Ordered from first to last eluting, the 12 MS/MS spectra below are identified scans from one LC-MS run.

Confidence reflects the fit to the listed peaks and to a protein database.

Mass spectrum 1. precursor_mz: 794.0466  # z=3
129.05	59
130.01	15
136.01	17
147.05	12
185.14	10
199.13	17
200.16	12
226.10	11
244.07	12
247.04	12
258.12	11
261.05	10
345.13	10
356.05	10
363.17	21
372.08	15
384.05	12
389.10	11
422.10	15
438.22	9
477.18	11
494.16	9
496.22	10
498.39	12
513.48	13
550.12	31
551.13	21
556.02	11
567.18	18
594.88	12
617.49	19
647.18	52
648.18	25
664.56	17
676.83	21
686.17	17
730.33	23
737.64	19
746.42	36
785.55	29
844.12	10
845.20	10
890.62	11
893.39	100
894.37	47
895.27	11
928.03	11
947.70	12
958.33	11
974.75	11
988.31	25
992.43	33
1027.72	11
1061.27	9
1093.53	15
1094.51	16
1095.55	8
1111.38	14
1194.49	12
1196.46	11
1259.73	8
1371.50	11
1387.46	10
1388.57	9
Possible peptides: {"NKENDENSGPTTTVFVGNISEK": 0.99}
Explained intensity: 44%
Marked peaks: y1+ = 147.05 | y3+ = 363.17 | y6+ = 647.18 | y7+ = 746.42 | y8+ = 893.39 | y9+ = 992.43 | y10+ = 1093.53 | y11+ = 1194.49 | y17++ = 890.62 | b3+ = 372.08 | b6+ = 730.33 | b9+ = 988.31 | y1-H2O+ = 129.05 | y2-H2O+ = 258.12 | y3-H2O+ = 345.13 | b13-NH3+ = 1371.50 | y8+ isotope = 894.37

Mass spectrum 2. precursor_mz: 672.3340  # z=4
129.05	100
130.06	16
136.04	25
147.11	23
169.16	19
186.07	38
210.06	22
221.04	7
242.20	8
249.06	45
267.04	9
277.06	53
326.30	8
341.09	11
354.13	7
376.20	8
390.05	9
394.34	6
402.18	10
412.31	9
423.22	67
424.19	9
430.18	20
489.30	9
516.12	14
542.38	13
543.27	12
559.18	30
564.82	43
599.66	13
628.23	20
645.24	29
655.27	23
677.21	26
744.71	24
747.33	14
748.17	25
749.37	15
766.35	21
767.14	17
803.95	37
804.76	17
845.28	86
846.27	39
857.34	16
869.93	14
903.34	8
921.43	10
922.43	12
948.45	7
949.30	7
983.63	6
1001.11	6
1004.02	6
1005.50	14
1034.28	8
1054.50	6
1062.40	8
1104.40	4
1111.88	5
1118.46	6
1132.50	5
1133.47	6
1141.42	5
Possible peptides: {"FELGKLMELHGEGGGTGKPAGDETGAK": 0.99}
Explained intensity: 54%
Source protein: Small ribosomal subunit protein eS1A (rps3a-a, Q801S3)
Residues: 223-249
Marked peaks: y1+ = 147.11 | y4+ = 376.20 | y7+ = 677.21 | y8+ = 748.17 | y9+ = 845.28 | y9++ = 423.22 | y17++ = 744.71 | y19++ = 869.93 | y23+++ = 747.33 | y24+++ = 766.35 | b2+ = 277.06 | b3+ = 390.05 | b8+ = 948.45 | b10++ = 599.66 | b11++ = 628.23 | b17++ = 857.34 | b18++ = 921.43 | b20++ = 1005.50 | b21++ = 1034.28 | y1-H2O+ = 129.05 | a2+ = 249.06 | y8+ isotope = 749.37 | y9+ isotope = 846.27

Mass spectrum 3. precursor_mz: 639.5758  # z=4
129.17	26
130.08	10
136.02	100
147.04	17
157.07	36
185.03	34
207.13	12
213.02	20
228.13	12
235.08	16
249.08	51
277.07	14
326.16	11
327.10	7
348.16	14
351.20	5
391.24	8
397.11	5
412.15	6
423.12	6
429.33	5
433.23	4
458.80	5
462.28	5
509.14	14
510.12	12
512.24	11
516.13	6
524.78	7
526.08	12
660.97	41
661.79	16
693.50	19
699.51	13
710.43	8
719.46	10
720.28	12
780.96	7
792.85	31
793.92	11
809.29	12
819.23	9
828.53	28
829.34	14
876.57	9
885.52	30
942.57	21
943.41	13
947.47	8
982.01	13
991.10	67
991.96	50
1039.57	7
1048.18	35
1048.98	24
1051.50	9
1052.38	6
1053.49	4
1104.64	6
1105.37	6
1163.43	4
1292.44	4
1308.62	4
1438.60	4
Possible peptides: {"LAYINPDLAFEEKNKGNESFQK": 0.99}
Explained intensity: 51%
Marked peaks: y1+ = 147.04 | y4+ = 509.14 | y7+ = 809.29 | y9+ = 1051.50 | y11+ = 1308.62 | y12++ = 719.46 | y13++ = 792.85 | y14++ = 828.53 | y16++ = 942.57 | y17++ = 991.10 | y17+++ = 660.97 | y18++ = 1048.18 | y19++ = 1104.64 | b2+ = 185.03 | b3+ = 348.16 | y12-H2O++ = 710.43 | y17-H2O++ = 982.01 | a2+ = 157.07 | a4+ = 433.23 | y1-H2O+ or y2-H2O++ = 129.17 | immonium Y = 136.02 | y9+ isotope = 1052.38

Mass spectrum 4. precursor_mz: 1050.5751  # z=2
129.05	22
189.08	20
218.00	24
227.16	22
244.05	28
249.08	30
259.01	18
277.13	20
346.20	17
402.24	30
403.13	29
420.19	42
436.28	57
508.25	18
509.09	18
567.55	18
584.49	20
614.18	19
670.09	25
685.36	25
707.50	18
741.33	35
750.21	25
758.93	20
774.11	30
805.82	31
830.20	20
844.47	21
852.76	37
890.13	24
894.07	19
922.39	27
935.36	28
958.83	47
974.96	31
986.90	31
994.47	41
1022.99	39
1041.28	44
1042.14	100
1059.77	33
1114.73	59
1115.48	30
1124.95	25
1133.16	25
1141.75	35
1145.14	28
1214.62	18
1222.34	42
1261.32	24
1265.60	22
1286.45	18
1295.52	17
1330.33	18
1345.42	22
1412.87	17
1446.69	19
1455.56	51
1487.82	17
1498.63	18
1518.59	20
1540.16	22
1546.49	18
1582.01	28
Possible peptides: {"QKYPELQVVGGNVVTAAQAK": 0.90}
Explained intensity: 16%
Marked peaks: y3+ = 346.20 | y10+ = 958.83 | y12+ = 1114.73 | b3+ = 420.19 | b13+ = 1412.87 | b3-H2O+ = 402.24 | y19++ or b8+ = 986.90 | p-H2O++ = 1041.28

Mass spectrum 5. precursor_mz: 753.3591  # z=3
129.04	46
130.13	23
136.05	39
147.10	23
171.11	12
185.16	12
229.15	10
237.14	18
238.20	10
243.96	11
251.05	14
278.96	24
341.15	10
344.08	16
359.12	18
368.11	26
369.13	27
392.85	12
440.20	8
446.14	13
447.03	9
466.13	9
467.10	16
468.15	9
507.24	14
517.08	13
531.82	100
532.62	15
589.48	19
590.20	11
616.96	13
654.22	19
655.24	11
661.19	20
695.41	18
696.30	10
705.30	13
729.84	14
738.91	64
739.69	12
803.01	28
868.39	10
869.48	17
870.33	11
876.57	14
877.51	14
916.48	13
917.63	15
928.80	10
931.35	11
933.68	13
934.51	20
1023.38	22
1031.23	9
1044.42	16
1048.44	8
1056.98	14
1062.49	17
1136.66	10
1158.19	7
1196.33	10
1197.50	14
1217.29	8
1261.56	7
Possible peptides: {"YDLDFKSPDDPSRYISPDK": 0.99}
Explained intensity: 48%
Marked peaks: y1+ = 147.10 | y3+ = 359.12 | y4+ = 446.14 | y9+ = 1062.49 | y9++ = 531.82 | y10++ = 589.48 | y12++ = 695.41 | y13++ = 738.91 | y14++ = 803.01 | y15++ = 876.57 | b2+ = 278.96 | b4+ = 507.24 | b5+ = 654.22 | b7+ = 869.48 | y1-H2O+ = 129.04 | y3-H2O+ = 341.15 | y6-NH3+ = 705.30 | a2+ = 251.05 | immonium Y = 136.05 | b5+ isotope = 655.24 | b7+ isotope = 870.33

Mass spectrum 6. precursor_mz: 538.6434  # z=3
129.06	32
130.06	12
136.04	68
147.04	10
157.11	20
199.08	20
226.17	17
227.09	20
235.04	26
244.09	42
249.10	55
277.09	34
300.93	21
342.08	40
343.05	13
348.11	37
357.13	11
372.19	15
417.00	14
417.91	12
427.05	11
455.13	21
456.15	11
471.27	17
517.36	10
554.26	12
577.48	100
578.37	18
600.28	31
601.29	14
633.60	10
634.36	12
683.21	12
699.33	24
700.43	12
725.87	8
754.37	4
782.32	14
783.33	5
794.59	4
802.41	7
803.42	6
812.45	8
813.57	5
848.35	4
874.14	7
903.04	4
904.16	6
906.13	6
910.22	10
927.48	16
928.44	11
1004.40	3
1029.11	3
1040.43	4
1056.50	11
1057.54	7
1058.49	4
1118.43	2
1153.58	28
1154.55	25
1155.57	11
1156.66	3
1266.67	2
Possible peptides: {"IYALPEDLVEVKPK": 0.99}
Explained intensity: 63%
Marked peaks: y1+ = 147.04 | y2+ = 244.09 | y3+ = 372.19 | y4+ = 471.27 | y5+ = 600.28 | y6+ = 699.33 | y7+ = 812.45 | y8+ = 927.48 | y9+ = 1056.50 | y10+ = 1153.58 | y10++ = 577.48 | y11+ = 1266.67 | y11++ = 634.36 | b2+ = 277.09 | b3+ = 348.11 | b7+ = 802.41 | y1-H2O+ = 129.06 | y2-H2O+ = 226.17 | y2-NH3+ = 227.09 | a2+ = 249.10 | b13-NH3++ or b13-H2O++ = 725.87 | immonium Y = 136.04 | y5+ isotope = 601.29 | y6+ isotope = 700.43 | y7+ isotope = 813.57 | y8+ isotope = 928.44 | y9+ isotope = 1057.54 | y10+ isotope = 1154.55

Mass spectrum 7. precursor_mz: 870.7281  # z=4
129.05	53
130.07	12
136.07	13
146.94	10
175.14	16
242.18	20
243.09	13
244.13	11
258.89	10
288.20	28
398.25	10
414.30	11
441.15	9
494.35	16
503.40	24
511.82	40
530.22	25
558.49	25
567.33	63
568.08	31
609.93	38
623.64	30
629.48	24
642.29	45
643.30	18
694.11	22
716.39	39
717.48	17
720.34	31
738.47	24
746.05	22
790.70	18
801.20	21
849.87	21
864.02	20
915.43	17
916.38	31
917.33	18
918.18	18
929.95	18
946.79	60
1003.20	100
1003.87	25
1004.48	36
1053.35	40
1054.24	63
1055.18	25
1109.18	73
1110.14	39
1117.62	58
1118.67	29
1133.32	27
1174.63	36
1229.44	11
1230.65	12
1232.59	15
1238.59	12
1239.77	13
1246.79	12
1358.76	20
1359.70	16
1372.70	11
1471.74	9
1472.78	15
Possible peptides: {"LKELHVGNNQIQTLGPEHLQNLSSLSVLELR": 0.99}
Explained intensity: 48%
Source protein: Leucine-rich repeat-containing protein 40 (lrrc40, Q6GPJ5)
Residues: 267-297
Marked peaks: y1+ = 175.14 | y2+ = 288.20 | y4+ = 530.22 | y5+ = 629.48 | y6+ = 716.39 | y8+ = 916.38 | y11+ = 1230.65 | y12+ = 1358.76 | y13+ = 1471.74 | y16++ = 918.18 | y17++ = 946.79 | y18++ = 1003.20 | y19++ = 1053.35 | y20++ = 1117.62 | y21++ = 1174.63 | y22++ = 1238.59 | b2+ = 242.18 | b6+ = 720.34 | b9++ = 503.40 | b10+ = 1133.32 | b10++ = 567.33 | b11+ = 1246.79 | b11++ = 623.64 | b13++ = 738.47 | y6+ isotope = 717.48 | y8+ isotope = 917.33 | y12+ isotope = 1359.70

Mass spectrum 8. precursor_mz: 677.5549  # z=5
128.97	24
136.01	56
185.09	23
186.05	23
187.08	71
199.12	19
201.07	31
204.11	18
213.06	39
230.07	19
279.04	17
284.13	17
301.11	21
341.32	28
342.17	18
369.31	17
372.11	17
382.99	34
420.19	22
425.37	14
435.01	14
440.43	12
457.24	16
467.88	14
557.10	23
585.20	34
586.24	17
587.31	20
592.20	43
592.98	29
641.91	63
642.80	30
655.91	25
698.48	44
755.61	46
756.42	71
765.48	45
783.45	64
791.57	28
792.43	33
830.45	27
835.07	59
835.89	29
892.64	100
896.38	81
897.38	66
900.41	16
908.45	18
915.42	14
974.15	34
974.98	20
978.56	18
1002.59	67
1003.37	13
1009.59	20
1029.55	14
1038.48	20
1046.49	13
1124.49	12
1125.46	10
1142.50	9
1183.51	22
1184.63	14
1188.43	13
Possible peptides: {"ALRMLPTIIADNAGYDSADLVSQLRAAHSEGK": 0.99}
Explained intensity: 52%
Marked peaks: y2+ = 204.11 | y4+ = 420.19 | y5++ = 279.04 | y11+ = 1183.51 | y11++ = 592.20 | y12++ = 641.91 | y13++ = 698.48 | y15++ = 791.57 | y16++ = 835.07 | y17++ = 892.64 | y18++ = 974.15 | y19++ = 1002.59 | y20++ = 1038.48 | y23++ = 1188.43 | y23+++ = 792.43 | b2+ = 185.09 | b5+ = 585.20 | b7+ = 783.45 | b8+ = 896.38 | b9+ = 1009.59 | y1-H2O+ = 128.97 | b7-H2O+ = 765.48 | y5+ or y16+++ = 557.10 | immonium Y = 136.01 | b5+ isotope = 586.24 | y11+ isotope = 1184.63

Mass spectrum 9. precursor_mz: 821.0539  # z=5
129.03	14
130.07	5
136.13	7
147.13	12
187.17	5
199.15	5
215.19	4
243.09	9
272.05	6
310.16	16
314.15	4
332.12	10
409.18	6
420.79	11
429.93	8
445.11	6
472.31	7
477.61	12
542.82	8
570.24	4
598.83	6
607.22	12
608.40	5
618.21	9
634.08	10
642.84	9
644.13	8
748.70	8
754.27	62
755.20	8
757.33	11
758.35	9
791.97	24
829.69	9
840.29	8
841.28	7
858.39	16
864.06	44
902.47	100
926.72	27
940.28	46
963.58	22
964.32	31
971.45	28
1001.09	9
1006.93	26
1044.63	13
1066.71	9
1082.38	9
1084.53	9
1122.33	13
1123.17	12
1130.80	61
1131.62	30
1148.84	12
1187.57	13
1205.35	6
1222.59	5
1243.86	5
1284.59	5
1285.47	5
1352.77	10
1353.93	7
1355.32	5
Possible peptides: {"KEGNASGITLLEALDCIIPPQRPTNKPLRLPLQDVYK": 0.99}
Explained intensity: 67%
Marked peaks: y1+ = 147.13 | y2+ = 310.16 | y3+ = 409.18 | y9+ = 1131.62 | y19++ = 1130.80 | y19+++ = 754.27 | y20+++ = 791.97 | y21++ = 1243.86 | y21+++ = 829.69 | y22+++ = 864.06 | y23++ = 1352.77 | y23+++ = 902.47 | y24+++ = 940.28 | y25+++ = 963.58 | b4++ = 215.19 | b7+ = 644.13 | b8+ = 757.33 | b9+ = 858.39 | b9++ = 429.93 | b10+ = 971.45 | b11+ = 1084.53 | b11++ = 542.82 | b12++ = 607.22 | b13+ = 1284.59 | b13++ = 642.84 | y1-H2O+ = 129.03 | b6-NH3+ = 570.24 | a5+ = 472.31 | b24+++ or b9-H2O+ = 840.29 | y18++ or b21++ = 1082.38 | y20++ or b33-H2O+++ = 1187.57 | immonium Y = 136.13 | b13+ isotope = 1285.47

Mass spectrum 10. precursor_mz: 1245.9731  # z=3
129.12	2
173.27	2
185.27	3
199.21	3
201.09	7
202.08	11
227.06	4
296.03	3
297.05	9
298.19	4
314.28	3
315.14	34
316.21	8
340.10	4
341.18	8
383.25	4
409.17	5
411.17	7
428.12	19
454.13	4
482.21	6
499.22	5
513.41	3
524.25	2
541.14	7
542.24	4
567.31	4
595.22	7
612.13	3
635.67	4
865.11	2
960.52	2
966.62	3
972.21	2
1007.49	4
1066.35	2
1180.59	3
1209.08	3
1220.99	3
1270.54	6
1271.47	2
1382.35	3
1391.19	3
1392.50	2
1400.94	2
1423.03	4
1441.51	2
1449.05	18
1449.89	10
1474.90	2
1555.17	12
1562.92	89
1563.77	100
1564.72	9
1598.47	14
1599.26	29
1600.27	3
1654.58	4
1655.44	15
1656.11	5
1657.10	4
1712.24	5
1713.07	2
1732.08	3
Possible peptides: {"NSLLLAPMPTASTAQILGNNESIEPYTSNIYTRR": 0.90}
Explained intensity: 39%
Marked peaks: y17++ = 1007.49 | y28++ = 1562.92 | y29++ = 1598.47 | b2+ = 202.08 | b3+ = 315.14 | b4+ = 428.12 | b5+ = 541.14 | b6+ = 612.13 | y25-H2O++ = 1391.19 | b3-H2O+ = 297.05 | b4-NH3+ = 411.17 | b5-NH3+ = 524.25 | y26++ or b28-H2O++ = 1449.05

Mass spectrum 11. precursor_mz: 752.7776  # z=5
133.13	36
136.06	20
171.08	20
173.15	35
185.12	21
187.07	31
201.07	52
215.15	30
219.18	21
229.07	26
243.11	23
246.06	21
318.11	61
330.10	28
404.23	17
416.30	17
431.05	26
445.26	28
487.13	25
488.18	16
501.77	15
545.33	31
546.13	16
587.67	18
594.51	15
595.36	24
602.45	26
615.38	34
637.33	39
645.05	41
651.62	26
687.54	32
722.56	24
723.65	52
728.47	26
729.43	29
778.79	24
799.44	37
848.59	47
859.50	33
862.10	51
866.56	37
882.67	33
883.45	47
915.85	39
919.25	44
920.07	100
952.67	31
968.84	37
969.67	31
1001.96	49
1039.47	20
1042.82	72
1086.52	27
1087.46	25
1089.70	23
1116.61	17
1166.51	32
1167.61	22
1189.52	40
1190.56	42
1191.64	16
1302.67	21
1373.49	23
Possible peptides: {"LSDDVDLEQVANETHGHVGADLAALCSEAALQAIRK": 0.99}
Explained intensity: 23%
Marked peaks: y3+ = 416.30 | y4+ = 487.13 | y5+ = 615.38 | y6+ = 728.47 | y7+ = 799.44 | y10+ = 1086.52 | y11+ = 1189.52 | y12+ = 1302.67 | y13++ = 687.54 | y23++ = 1166.51 | y27++ = 1373.49 | y27+++ = 915.85 | b2+ = 201.07 | b4+ = 431.05 | a2+ = 173.15

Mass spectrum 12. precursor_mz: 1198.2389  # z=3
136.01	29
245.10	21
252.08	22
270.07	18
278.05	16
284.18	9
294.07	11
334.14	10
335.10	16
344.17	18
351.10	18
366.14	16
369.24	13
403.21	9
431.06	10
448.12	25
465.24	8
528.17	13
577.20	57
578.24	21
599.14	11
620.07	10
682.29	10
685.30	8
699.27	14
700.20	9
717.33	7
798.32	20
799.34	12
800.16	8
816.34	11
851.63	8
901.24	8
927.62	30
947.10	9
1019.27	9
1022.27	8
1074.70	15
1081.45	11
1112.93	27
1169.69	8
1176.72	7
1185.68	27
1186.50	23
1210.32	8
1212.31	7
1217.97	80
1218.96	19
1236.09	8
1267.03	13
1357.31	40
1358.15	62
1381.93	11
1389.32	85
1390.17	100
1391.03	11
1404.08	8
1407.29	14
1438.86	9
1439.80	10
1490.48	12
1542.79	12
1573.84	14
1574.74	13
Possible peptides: {"IGYNPATVPFVPISGWHGDNM[Oxidation]LEASTNMPWFK": 0.85}
Explained intensity: 39%
Marked peaks: y2+ = 294.07 | y4+ = 577.20 | y9+ = 1081.45 | y10+ = 1210.32 | y19++ = 1112.93 | y21++ = 1217.97 | y22++ = 1267.03 | y24++ = 1389.32 | b3+ = 334.14 | b4+ = 448.12 | b7+ = 717.33 | b8+ = 816.34 | b5-NH3+ = 528.17 | b7-H2O+ = 699.27 | b8-H2O+ = 798.32 | b14-NH3+ = 1439.80 | y25++ or b14-H2O+ = 1438.86 | immonium Y = 136.01 | y4+ isotope = 578.24 | b8-H2O+ isotope = 799.34

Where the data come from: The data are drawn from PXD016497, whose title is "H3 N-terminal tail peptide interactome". Taxonomy: Xenopus laevis. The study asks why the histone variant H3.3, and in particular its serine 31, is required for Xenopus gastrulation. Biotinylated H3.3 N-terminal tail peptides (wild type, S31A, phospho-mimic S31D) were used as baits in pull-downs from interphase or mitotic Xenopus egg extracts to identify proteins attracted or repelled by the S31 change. The sample: material: egg extract; extract: biotinylated H3.3 N-terminal tail peptide pull-down, streptavidin beads. The proteins underwent trypsin digestion. The peptide ions were fragmented by HCD; the mass spectrometer was Orbitrap Fusion. Fragments were measured at unit resolution, so match them within 0.5 m/z.